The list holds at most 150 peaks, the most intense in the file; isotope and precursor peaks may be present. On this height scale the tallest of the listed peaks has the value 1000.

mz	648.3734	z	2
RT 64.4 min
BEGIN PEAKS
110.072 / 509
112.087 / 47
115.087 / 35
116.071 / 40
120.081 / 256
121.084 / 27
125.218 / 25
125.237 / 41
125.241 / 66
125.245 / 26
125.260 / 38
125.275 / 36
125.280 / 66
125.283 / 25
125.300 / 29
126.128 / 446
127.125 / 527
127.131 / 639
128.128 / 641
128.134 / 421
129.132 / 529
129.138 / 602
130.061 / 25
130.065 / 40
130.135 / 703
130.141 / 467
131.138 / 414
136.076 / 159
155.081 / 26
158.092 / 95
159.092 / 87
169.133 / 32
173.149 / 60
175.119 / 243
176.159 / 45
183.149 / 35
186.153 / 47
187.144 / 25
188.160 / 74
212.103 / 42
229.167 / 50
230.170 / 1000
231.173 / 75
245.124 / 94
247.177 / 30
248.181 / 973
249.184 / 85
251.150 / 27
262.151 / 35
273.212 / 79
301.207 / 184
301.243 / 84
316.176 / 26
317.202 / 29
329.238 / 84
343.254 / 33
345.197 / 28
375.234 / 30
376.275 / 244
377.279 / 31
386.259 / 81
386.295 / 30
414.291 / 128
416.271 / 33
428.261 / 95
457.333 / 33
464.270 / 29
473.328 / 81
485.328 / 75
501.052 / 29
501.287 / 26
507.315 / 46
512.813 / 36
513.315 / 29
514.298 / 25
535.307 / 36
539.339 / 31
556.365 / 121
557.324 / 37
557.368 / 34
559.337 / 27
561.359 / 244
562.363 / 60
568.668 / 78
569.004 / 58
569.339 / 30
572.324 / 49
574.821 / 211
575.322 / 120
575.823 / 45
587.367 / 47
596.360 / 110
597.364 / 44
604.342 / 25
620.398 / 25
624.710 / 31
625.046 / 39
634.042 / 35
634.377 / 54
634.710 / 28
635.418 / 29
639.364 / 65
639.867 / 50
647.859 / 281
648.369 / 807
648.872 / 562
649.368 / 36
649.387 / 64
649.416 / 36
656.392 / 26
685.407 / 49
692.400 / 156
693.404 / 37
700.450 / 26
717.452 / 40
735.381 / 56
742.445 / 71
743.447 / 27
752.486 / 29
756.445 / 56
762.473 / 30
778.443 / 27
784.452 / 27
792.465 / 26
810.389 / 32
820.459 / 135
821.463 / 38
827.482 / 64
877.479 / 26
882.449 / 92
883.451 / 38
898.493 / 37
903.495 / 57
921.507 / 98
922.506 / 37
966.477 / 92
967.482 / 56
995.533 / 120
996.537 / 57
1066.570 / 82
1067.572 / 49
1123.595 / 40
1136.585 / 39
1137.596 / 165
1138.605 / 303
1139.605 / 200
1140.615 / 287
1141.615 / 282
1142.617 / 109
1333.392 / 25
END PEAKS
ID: [TMT6plex]-ALFMQTLSR
Confidence: 0.99
Modified residues: a TMT 6/10/11-plex tag on the N-terminus | Theoretical neutral mass: 1294.7270 Da | Precursor error: +4.0 ppm | Cleavages seen: 8 of 8 | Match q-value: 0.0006 | Precursor neutral mass: 1294.732 Da | Stretches of unproven order: none
Annotated peaks: {"230.170": "tag ion", "648.369": "p^2+", "130.135": "tag reporter", "128.128": "tag reporter", "127.131": "tag reporter", "129.138": "tag reporter", "648.872": "p^2+ M+1", "129.132": "tag reporter", "127.125": "tag reporter", "130.141": "tag reporter", "126.128": "tag reporter", "128.134": "tag reporter", "131.138": "tag reporter", "120.081": "immonium F", "561.359": "b3", "175.119": "y1", "301.207": "b1", "692.400": "b4", "820.459": "b5", "414.291": "b2", "995.533": "y8", "921.507": "b6", "158.092": "y1-17", "245.124": "y2-17", "882.449": "y7", "273.212": "a1", "231.173": "tag ion M+1", "639.364": "p-18^2+", "562.363": "b3 M+1", "996.537": "y8 M+1", "903.495": "b6-18", "735.381": "y6", "639.867": "p-18^2+ M+1", "112.087": "immonium R-17", "883.451": "y7 M+1", "821.463": "b5 M+1", "693.404": "b4 M+1", "922.506": "b6 M+1", "649.368": "p^2+ M+2", "262.151": "y2", "375.234": "y3", "386.295": "a2", "121.084": "immonium F M+1", "792.465": "a5", "604.342": "y5"}
Another precursor seems to contribute: [TMT6plex]-NVNVQNFHISWK[TMT6plex] [z=3] - y1 376.275, b3 557.324, y3 649.387, b4 656.392, y4 762.473, b5 784.452, b6 898.493

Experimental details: Source organism: Gadus morhua. Recorded for this sample: material: liver. Proteins were cut into peptides with trypsin. MS instrument: Q Exactive | fragmentation: HCD.